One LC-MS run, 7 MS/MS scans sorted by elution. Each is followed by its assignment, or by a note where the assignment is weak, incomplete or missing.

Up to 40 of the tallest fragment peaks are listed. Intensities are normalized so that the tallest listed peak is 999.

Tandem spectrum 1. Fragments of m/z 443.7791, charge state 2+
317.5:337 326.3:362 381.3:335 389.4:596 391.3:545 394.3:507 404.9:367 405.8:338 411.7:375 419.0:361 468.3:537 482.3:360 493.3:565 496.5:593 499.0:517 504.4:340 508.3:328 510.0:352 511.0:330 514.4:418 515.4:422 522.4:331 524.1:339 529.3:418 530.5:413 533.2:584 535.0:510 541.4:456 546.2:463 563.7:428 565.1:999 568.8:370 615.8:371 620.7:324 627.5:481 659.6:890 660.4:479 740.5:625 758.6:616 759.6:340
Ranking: {"KVYVHLK": "high, 95%"}
Fragment annotation: y4 496.5, y5 659.6, y6 758.6, b3 391.3, b5 627.5, b6 740.5, y5 iso1 660.4, y6 iso1 759.6

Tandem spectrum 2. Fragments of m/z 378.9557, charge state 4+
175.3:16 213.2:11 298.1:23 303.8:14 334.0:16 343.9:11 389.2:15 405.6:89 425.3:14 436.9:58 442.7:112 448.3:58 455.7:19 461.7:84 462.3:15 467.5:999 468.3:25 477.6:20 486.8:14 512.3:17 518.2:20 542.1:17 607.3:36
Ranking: {"FYRQLLLTADDR selected as M+2": "low, 55%", "anything else": "low, 45%"}
Fragment annotation: y3 405.6, b3 467.5

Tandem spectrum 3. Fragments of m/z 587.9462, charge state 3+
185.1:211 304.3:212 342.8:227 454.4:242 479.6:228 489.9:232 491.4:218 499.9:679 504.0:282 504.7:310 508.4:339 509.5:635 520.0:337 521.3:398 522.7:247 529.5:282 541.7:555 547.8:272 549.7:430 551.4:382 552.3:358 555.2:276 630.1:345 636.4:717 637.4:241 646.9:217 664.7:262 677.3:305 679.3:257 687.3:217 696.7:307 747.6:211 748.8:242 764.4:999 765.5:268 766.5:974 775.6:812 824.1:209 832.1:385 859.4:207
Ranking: {"VMNHIC(+57.02)SK(+27.99)QDSISSK": "moderate, 70%", "VMNHIC(+57.02)S(+27.99)KQDSISSK": "very low, 15%", "anything else": "very low, 15%"}
The site of the modification is ambiguous.
Fragment annotation for the first candidate: y5 521.3, y6 636.4, y7 764.4, y9^2 504.7, y13^2 766.5, y14^2 832.1, b8^2 499.9, b11^2 664.7, y3-NH3 304.3, y6 iso1 637.4, y7 iso1 765.5

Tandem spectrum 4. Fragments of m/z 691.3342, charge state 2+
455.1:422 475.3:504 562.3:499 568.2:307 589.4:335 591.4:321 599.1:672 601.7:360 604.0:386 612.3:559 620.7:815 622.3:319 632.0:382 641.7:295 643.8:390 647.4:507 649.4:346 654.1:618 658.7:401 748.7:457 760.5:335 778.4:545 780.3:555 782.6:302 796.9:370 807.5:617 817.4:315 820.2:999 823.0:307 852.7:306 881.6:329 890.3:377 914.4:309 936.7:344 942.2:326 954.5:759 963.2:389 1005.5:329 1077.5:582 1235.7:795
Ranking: {"(+27.99)-IYGNQDTSSQLK": "high, 90%"}
Fragment annotation: y4 475.3, y5 562.3, y7 778.4, y10 1077.5, b5 604.0, b7 820.2, b11 1235.7

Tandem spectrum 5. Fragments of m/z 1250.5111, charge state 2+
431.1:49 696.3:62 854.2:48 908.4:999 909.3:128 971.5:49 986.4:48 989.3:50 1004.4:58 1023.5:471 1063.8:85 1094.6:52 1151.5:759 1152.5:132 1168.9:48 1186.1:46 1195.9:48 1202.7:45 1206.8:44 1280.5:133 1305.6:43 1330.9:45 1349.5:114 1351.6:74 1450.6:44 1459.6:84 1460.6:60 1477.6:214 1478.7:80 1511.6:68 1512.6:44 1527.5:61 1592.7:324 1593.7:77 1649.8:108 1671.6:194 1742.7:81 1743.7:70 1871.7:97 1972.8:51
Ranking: {"EVVSLTEAC(+57.02)C(+57.02)AEGADPDC(+57.02)YD(-18.01)TR": "low, 45%", "EVVSLTEAC(+57.02)C(+57.02)AEGADPDC(+57.02)YDT(-18.01)R": "very low, 30%", "EVVSLTEAC(+57.02)C(+57.02)AEGADPD(-18.01)C(+57.02)YDTR": "very low, 10%", "anything else": "very low, 15%"}
The site of the modification is ambiguous.
Fragment annotation for the first candidate: y5 696.3, y7 908.4, y8 1023.5, y9 1094.6, y10 1151.5, y11 1280.5, y12 1351.6, y13 1511.6, y14 1671.6, y15 1742.7, y16 1871.7, y17 1972.8, y21^2 1186.1, b12 1349.5, b14 1477.6, b15 1592.7, b9-H2O 971.5, b14-H2O 1459.6, y7 iso1 909.3, y10 iso1 1152.5, b14-H2O iso1 1460.6, b14 iso1 1478.7, y13 iso1 1512.6, b15 iso1 1593.7, y15 iso1 1743.7

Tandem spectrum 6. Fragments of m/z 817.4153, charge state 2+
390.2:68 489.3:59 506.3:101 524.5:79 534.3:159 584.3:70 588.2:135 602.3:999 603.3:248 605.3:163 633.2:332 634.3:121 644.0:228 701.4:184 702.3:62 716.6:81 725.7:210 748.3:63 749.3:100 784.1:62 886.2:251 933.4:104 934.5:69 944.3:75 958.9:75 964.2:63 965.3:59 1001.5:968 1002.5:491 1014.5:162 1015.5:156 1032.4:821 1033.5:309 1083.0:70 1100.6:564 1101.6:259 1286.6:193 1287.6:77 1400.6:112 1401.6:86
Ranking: {"ALYWVN(+0.98)GQVPDGVSK": "very high, 99%"}
Fragment annotation: y4 390.2, y6 602.3, y7 701.4, y10 1001.5, y11 1100.6, y12 1286.6, y12^2 644.0, y13^2 725.7, b4 534.3, b5 633.2, b6 748.3, b8 933.4, b9 1032.4, b13 1400.6, y6-H2O 584.3, b9-H2O 1014.5, a4 506.3, a5 605.3, y6 iso1 603.3, b5 iso1 634.3, y7 iso1 702.3, b8 iso1 934.5, y10 iso1 1002.5, b9 iso1 1033.5, y11 iso1 1101.6, y12 iso1 1287.6, b13 iso1 1401.6

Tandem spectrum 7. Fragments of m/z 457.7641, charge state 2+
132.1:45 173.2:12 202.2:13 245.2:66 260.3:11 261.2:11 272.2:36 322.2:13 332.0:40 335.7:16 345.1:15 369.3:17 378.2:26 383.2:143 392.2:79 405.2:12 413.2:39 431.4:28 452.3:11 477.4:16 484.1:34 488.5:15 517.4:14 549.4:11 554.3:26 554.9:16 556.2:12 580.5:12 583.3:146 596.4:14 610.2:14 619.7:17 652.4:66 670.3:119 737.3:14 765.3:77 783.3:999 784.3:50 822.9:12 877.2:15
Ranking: {"LPEGSVSLI": "very high, 99%"}
Fragment annotation: y1 132.1, y2 245.2, y3 332.0, y4 431.4, b5 484.1, b6 583.3, b7 670.3, b8 783.3, y4-H2O 413.2, b7-H2O 652.4, b8-H2O 765.3, b8 iso1 784.3

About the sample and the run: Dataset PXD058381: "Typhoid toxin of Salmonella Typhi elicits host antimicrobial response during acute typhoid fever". Biological source: Homo sapiens. Conditions of this sample: material: blood plasma, immunodepleted of 14 abundant proteins. The enzyme used for digestion was trypsin. Instrument = LTQ Orbitrap Elite; fragmentation = CID. Fragment tolerance: 0.5 m/z.